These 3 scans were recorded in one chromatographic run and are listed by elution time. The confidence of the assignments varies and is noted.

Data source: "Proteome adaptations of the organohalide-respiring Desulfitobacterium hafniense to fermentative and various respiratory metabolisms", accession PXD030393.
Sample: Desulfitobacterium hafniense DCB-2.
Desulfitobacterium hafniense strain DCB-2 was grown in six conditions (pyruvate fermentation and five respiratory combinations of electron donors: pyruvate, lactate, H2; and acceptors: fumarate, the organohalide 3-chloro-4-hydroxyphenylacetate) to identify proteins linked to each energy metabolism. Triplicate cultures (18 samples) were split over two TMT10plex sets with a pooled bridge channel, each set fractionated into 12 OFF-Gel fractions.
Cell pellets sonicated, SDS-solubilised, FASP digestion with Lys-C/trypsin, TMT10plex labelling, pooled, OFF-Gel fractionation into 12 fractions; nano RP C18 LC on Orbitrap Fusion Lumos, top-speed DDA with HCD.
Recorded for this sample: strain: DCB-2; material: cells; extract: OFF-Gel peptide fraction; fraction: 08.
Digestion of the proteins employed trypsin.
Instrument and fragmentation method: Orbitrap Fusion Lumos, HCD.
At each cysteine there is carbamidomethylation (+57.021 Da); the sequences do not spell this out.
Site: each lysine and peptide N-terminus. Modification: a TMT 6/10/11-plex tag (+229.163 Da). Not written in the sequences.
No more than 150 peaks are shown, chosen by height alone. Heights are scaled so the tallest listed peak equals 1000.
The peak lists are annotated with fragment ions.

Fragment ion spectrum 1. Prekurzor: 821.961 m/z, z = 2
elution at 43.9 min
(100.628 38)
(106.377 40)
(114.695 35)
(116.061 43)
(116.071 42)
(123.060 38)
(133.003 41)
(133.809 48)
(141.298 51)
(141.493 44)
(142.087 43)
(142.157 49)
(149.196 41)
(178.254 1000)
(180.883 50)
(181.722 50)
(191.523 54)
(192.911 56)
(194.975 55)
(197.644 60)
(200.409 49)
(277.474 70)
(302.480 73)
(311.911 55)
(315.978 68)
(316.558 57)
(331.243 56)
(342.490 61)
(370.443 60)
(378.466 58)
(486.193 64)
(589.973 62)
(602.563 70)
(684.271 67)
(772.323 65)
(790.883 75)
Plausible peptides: unassigned

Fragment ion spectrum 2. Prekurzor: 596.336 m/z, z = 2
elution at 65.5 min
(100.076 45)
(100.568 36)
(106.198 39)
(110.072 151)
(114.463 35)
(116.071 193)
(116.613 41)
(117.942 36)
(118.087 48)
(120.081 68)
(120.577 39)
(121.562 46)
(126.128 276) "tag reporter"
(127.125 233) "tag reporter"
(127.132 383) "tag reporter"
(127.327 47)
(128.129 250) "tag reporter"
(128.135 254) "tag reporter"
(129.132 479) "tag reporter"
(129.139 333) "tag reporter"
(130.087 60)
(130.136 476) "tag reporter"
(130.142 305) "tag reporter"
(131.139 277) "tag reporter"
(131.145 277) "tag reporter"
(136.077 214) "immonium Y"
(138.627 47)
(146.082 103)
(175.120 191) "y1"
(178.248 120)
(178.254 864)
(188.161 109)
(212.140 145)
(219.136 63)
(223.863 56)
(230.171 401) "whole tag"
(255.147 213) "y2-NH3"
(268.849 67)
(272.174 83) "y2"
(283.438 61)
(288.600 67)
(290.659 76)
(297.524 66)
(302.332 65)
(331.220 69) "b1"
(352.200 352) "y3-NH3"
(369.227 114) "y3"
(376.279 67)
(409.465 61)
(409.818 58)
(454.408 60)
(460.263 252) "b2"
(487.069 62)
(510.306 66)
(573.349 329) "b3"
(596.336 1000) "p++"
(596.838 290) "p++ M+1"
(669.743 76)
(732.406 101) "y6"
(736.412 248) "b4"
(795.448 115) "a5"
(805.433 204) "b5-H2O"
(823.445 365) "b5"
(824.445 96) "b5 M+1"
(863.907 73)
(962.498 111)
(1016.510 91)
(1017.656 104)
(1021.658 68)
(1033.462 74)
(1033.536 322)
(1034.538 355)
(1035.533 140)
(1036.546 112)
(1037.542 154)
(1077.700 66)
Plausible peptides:
- TEIYSPPR (probable, 95%)
Calculated monoisotopic mass: 1190.6498 Da
Intensity explained: 62%
Source protein: Major facilitator superfamily MFS_1 (Dhaf_0383, B8G1S7)

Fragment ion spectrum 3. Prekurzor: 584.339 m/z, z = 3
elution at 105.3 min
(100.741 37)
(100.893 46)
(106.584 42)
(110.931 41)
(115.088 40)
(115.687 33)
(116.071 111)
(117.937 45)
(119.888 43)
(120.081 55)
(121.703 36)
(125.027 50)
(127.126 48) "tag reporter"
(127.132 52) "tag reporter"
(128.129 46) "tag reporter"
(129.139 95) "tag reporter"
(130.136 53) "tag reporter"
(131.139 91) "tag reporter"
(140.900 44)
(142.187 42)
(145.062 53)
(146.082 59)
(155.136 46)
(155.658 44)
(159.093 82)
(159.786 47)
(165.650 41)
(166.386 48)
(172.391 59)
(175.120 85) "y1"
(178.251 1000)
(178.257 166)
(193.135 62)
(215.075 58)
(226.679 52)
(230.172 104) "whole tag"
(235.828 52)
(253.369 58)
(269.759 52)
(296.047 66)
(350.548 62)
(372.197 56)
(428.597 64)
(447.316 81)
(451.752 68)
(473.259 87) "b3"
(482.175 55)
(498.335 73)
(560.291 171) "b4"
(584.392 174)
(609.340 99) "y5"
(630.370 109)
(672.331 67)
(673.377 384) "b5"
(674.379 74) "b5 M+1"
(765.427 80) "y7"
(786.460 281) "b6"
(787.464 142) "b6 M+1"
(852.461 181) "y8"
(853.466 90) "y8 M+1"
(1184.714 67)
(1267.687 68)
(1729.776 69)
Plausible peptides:
- AGDSLLLSGVIYTGR (confident, 99%)
Calculated monoisotopic mass: 1749.9828 Da
Intensity explained: 37%
Source protein: Hydro-lyase, Fe-S type, tartrate/fumarate subfamily, beta subunit (Dhaf_4396, B8FVJ9)